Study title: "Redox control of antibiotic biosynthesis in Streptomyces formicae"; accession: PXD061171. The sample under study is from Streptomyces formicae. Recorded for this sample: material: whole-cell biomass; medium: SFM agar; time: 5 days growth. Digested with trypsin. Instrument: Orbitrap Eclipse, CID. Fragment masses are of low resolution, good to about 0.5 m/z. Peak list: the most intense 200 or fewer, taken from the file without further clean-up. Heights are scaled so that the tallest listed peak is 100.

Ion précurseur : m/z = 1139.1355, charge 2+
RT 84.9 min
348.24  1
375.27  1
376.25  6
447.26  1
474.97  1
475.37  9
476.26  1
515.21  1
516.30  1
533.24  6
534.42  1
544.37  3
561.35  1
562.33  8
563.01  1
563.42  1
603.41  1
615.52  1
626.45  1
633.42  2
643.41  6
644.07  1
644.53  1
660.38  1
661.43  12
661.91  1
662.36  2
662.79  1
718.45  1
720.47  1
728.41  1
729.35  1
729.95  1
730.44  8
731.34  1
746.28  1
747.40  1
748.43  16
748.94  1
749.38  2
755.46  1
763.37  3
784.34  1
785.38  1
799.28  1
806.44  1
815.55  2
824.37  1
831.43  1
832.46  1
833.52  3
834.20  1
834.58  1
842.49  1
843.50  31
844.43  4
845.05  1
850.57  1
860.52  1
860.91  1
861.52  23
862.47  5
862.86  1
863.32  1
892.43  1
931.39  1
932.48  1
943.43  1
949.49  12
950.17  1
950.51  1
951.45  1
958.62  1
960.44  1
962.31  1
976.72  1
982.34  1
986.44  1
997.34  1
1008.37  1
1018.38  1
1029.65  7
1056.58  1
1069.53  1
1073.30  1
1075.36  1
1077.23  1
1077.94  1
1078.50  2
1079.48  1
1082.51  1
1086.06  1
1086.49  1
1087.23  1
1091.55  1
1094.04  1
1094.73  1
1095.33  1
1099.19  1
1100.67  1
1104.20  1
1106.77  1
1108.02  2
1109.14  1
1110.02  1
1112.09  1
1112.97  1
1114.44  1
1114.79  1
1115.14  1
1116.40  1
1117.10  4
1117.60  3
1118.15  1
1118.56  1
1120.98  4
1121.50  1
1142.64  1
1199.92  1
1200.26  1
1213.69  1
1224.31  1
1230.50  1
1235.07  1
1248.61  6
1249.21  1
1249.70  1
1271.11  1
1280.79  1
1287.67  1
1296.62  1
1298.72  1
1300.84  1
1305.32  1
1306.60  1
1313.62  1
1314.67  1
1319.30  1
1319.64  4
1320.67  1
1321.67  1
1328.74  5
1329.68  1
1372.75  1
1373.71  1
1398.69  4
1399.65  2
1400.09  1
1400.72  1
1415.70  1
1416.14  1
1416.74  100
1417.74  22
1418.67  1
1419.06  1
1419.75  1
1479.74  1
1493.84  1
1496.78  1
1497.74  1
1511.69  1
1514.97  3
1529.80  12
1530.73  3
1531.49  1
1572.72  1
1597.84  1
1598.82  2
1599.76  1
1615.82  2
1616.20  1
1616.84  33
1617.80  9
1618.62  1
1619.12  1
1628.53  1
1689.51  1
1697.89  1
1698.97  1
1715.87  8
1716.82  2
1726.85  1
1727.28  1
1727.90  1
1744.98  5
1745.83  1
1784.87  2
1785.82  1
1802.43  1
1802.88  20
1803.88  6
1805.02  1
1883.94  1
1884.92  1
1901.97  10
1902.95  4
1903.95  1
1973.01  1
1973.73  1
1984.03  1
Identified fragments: 376.25 is b1, 475.37 is b2, 533.24 is y5, 534.42 is y5 isotope, 544.37 is b3-H2O, 562.33 is b3, 633.42 is a4, 643.41 is b4-H2O, 661.43 is b4, 730.44 is b5-H2O, 731.34 is b5-H2O isotope, 748.43 is b5, 763.37 is y7, 833.52 is a6, 843.50 is b6-H2O, 861.52 is b6, 862.47 is y8, 949.49 is y9, 1029.65 is b8, 1078.50 is y10, 1079.48 is y10 isotope, 1117.60 is y11-H2O, 1248.61 is y12, 1319.64 is y13, 1320.67 is y13 isotope, 1328.74 is b11, 1329.68 is b11 isotope, 1398.69 is y14-H2O, 1399.65 is y14-H2O isotope, 1416.74 is y14, 1417.74 is y14 isotope, 1514.97 is b13, 1529.80 is y15, 1530.73 is y15 isotope, 1616.84 is y16, 1617.80 is y16 isotope, 1715.87 is y17, 1716.82 is y17 isotope, 1744.98 is b15, 1745.83 is b15 isotope, 1802.88 is y18, 1803.88 is y18 isotope, 1901.97 is y19
Candidate: (tmtpro)-AVSVSLPALGESVTEGTVTR
Conf.: very high, 99%
Monoisotopic mass: 2276.2548 Da
Matched intensity: 80%
Bonds covered: 13 of 19
Protein: Dihydrolipoamide acetyltransferase component of pyruvate dehydrogenase complex (KY5_2166, A0A291Q6W9)
Observed mass: 2276.256 Da